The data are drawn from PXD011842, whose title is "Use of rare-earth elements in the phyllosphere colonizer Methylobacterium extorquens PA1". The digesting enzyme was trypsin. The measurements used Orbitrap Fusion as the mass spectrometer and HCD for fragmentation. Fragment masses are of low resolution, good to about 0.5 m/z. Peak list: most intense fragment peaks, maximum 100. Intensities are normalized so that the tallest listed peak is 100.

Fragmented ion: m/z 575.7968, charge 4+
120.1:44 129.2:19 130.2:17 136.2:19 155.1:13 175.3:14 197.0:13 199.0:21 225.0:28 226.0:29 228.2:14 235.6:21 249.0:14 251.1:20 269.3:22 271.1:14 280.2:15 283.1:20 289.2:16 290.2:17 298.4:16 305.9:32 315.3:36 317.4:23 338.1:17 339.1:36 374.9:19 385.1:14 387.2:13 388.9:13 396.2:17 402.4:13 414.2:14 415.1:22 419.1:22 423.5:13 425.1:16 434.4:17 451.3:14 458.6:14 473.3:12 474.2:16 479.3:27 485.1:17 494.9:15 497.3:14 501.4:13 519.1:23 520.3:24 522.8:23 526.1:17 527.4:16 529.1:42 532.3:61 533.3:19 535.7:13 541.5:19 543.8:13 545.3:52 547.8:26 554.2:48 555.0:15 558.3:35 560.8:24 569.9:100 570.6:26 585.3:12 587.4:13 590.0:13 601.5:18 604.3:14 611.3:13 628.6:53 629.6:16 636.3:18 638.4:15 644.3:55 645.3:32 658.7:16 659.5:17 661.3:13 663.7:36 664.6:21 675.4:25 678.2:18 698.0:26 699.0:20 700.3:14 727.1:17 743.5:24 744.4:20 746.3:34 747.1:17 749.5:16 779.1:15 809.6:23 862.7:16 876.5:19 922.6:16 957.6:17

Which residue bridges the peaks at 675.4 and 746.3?
The interval measures 70.9 and matches alanine (A), residue mass 71.0.

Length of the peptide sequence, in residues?
Its length is 22 residues.

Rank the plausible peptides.
* RFEVPAEQVQAAVEAVGSDAAR (very high)

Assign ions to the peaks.
imm. F = 120.1; a1 = 129.2; y1 = 175.3; b5 2+ = 315.3; y3 = 317.4; b9 2+ = 529.1; b4 = 532.3; b4 isotope = 533.3; b11 2+ = 628.6; b12 2+ = 663.7; y7 = 675.4; b6 = 700.3; y8 = 746.3; y8 isotope = 747.1

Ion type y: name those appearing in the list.
y1, y3, y7 and y8.